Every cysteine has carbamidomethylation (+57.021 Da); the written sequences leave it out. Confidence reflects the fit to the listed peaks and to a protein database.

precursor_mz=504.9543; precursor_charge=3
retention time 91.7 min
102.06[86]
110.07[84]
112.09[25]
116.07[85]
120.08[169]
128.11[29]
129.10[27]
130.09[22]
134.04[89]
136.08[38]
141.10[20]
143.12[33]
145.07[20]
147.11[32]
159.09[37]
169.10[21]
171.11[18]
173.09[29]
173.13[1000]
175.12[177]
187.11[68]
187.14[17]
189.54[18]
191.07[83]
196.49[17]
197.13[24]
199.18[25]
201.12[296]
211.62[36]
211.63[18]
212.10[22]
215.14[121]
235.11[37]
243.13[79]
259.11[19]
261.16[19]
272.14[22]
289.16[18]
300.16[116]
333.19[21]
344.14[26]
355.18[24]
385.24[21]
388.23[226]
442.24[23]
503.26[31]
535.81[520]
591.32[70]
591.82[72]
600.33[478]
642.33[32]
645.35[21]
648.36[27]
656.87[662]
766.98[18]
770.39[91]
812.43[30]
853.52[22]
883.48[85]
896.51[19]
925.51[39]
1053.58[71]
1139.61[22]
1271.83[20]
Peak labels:
102.06 → imm. E
112.09 → imm. R-17
143.12 → internal-GL-28
171.11 → internal-GL
173.13 → a(2)
175.12 → y(1)
201.12 → b(2)
215.14 → internal-LE-28
243.13 → internal-LE
272.14 → y(2)-17
289.16 → y(2)
300.16 → internal-LEG
388.23 → y(3)
442.24 → y(7)-17^2+
503.26 → y(4)
535.81 → y(9)^2+
591.32 → y(10)-18^2+
591.82 → y(10)-17^2+
600.33 → y(10)^2+
642.33 → y(5)-17
648.36 → y(11)-17^2+
656.87 → y(11)^2+
770.39 → y(6)-17
883.48 → y(7)-17
1053.58 → y(9)-17
Proposed peptide: SLLEGLLQRDVNR (almost certain)
Elemental formula: C64H113N21O21; Monoisotopic mass: 1511.8420 Da; From protein: Beta-adrenergic receptor kinase 1 (GRK2, P25098); Protein positions: 423-435; Taxon: Homo sapiens; Neutral mass: 1511.841 Da; Order taken from the database: S1-L2, G5-R9

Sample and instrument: In terms of species, the sample is from Homo sapiens. Recorded for this sample: material: T lymphocyte nuclei; extract: TiO2 phosphopeptide enrichment; silac mix: resting vs IL-2 stimulated 5 min. enzyme=trypsin. The fragmentation method was HCD.